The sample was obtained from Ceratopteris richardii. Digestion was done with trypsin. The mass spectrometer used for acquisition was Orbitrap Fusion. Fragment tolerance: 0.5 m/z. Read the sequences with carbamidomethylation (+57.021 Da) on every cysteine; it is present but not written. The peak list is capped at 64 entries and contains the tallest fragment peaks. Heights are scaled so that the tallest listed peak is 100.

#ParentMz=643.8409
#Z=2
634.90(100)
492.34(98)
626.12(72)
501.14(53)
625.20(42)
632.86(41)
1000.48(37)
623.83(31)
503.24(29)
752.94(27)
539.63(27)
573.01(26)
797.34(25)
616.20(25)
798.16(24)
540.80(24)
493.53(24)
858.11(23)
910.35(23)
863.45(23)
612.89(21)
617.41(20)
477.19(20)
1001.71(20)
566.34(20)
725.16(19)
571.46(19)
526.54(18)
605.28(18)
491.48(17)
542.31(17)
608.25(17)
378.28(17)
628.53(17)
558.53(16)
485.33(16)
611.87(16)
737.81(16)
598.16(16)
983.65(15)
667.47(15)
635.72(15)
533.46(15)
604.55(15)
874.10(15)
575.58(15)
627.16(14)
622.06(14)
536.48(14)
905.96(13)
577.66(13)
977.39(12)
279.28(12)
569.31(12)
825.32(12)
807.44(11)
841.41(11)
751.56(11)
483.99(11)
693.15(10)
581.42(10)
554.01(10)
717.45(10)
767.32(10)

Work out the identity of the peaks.
533.46 = y5; 604.55 = y6; 717.45 = y7; 1000.48 = y9; 501.14 = y9(2+); 558.53 = y10(2+); 841.41 = b8; 542.31 = a5; 634.90 = prec-H2O(2+)

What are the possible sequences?
GNDPWLASISVK
Estimated confidence: very likely, 95%